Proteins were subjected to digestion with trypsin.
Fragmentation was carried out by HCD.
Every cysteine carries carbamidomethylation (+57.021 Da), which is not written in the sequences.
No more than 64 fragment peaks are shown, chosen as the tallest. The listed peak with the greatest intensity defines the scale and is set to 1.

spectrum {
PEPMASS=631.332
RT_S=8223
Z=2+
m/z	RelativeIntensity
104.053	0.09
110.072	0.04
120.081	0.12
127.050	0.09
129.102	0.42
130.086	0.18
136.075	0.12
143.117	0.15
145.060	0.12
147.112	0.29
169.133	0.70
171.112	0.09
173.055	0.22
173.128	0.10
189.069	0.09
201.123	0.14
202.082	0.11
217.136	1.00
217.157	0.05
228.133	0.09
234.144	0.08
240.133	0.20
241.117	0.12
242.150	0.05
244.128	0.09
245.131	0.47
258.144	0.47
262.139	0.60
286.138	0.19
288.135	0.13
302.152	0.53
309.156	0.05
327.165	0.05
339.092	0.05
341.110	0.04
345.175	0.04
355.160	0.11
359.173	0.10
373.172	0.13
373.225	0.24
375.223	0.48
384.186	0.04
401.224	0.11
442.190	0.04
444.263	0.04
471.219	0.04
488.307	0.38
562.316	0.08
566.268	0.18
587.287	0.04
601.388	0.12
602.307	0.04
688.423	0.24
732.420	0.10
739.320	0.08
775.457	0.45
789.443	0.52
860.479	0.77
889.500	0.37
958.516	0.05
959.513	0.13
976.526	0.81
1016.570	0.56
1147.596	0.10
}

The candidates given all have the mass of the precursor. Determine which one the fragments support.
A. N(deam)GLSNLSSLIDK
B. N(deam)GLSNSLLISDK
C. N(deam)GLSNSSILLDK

Option C: N(deam)GLSNSSILLDK.

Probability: 99%
Peak labels: 147.11 y1, 262.14 y2, 375.22 y3, 488.31 y4, 601.39 y5, 688.42 y6, 775.46 y7, 889.50 y8, 976.53 y9, 173.06 b2, 286.14 b3, 373.17 b4, 129.10 y1-H2O, 130.09 y1-NH3, 244.13 y2-H2O, 958.52 y9-H2O, 959.51 y9-NH3, 355.16 b4-H2O, 145.06 a2, 258.14 a3, 345.18 a4